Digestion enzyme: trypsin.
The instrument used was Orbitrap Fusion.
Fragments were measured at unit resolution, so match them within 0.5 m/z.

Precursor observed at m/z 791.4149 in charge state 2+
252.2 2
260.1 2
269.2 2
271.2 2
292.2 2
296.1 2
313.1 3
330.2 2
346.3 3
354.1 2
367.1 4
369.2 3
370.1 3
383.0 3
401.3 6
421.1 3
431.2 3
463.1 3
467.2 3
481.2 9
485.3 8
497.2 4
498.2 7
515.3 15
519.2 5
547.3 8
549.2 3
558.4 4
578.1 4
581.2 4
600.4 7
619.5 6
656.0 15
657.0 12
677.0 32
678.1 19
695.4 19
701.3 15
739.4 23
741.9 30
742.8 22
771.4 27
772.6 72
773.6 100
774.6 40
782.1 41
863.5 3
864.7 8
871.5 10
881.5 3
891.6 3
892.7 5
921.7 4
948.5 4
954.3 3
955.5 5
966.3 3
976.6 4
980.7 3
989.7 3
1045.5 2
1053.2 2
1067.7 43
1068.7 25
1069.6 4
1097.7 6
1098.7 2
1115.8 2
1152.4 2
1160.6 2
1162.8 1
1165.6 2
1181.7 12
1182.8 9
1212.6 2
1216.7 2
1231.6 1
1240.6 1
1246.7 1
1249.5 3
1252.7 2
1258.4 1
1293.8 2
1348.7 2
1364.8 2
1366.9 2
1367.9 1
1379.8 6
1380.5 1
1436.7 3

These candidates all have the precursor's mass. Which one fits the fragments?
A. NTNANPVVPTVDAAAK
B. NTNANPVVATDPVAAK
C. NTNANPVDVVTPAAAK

Answer: B, NTNANPVVATDPVAAK. Looking at matched b and y ions, we get 12 for A, 16 for B and 13 for C.

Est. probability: 0.99
Ions assigned: 313.1 b3-NH3 | 330.2 b3 | 401.3 b4 | 485.3 y5 | 497.2 b5-H2O | 498.2 b5-NH3 | 515.3 b5 | 600.4 y6 | 701.3 y7 | 772.6 y8 | 782.1 precursor-H2O++ | 863.5 b9-H2O | 871.5 y9 | 881.5 b9 | 1067.7 y11 | 1068.7 y11 M+1 | 1181.7 y12 | 1182.8 y12 M+1 | 1366.9 y14 | 1367.9 y14 M+1